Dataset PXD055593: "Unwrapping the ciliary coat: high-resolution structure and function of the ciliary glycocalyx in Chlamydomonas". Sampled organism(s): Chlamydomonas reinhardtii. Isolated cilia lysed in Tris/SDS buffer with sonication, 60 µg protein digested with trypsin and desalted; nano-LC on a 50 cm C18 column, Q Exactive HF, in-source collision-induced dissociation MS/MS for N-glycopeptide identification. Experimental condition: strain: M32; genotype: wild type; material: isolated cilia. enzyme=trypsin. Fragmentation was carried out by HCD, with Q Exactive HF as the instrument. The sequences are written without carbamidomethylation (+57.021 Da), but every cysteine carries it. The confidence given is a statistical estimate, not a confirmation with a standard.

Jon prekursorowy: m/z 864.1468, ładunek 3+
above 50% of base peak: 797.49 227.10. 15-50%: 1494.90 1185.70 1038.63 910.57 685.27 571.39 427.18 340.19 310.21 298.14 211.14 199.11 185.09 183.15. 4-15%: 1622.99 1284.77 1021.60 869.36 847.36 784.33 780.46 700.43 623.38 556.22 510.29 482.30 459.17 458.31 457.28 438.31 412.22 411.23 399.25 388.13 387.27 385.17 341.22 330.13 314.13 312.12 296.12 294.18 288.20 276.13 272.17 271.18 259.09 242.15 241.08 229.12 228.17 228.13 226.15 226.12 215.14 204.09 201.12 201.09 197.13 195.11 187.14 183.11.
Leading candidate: PSPEAEEEVKPLVFQIPELAVLR, probability 95%
Calculated mass: 2589.4054 Da
Matched intensity: 59%
Backbone bonds with an ion: 14 of 22
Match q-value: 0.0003
Observed mass: 2589.419 Da
Peak annotations:
288.20	y2
387.27	y3
458.31	y4
571.39	y5
700.43	y6
797.49	y7
399.25	y7 2+
910.57	y8
1038.63	y9
1185.70	y10
1284.77	y11
1494.90	y13
1622.99	y14
185.09	b2
869.36	b8
271.18	y2-NH3
780.46	y7-NH3
1021.60	y9-NH3
296.12	int SPE-H2O
298.14	int PEA
310.21	int PLV
312.12	int EAE-H2O
314.13	int SPE
330.13	int EAE
340.19	int IPE
385.17	int SPEA
388.13	int EEE
411.23	int PELA
427.18	int PEAE
438.31	int VKPL
457.28	int PLVF
459.17	int EAEE
510.29	int PELAV
556.22	int PEAEE
623.38	int PELAVL
685.27	int PEAEEE